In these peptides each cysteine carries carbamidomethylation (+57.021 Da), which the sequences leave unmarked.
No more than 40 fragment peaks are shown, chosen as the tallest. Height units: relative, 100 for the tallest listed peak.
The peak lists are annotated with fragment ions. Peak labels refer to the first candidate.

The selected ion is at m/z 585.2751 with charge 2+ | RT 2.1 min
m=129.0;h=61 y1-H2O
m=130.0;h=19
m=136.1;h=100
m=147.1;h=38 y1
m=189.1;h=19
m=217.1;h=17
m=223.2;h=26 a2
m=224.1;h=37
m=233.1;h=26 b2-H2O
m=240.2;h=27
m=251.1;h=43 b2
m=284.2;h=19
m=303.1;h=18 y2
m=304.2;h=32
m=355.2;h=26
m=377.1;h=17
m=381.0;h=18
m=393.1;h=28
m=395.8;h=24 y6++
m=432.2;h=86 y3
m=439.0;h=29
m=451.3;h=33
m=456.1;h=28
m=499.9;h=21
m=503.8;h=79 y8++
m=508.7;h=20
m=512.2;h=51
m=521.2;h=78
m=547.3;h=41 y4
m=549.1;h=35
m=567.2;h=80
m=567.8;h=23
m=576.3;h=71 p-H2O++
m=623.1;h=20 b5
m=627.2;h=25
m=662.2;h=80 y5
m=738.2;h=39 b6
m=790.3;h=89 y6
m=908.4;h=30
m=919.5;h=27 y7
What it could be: {"YSEKDDERK": 0.99}
Mods: none; Elemental formula: C48H76N14O20; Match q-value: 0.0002; Neutral mass: 1168.536 Da

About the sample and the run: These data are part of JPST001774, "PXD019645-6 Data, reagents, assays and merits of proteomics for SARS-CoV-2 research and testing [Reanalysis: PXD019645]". The data also support Vero E6 genome annotation and spectral libraries for DIA and PRM assays of viral proteins. Proteolytic enzyme: trypsin. Mass spectrometer used: Orbitrap Fusion Lumos. MS2 resolution: low (0.5 m/z tolerance).